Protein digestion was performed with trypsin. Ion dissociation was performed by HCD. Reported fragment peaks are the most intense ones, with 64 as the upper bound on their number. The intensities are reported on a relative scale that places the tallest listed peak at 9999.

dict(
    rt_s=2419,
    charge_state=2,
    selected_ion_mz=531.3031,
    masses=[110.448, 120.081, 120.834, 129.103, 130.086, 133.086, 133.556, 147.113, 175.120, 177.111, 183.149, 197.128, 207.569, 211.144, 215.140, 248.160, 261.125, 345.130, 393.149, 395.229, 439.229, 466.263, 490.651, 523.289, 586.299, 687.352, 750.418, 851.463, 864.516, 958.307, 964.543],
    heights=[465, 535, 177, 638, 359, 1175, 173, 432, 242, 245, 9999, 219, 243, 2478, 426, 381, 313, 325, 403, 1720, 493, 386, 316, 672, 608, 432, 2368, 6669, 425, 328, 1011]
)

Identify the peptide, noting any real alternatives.
1) PITGGLGAFTK | very strong

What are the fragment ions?
a2	183.149
y9	851.463
b2	211.144
y8	750.418
y3	395.229
y10	964.543
y5	523.289
y1-H2O	129.103
F immonium	120.081
y1	147.113
internal IT	215.140
y4	466.263
y2	248.160
y1-NH3	130.086
internal IT-H2O	197.128

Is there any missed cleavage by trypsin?
No.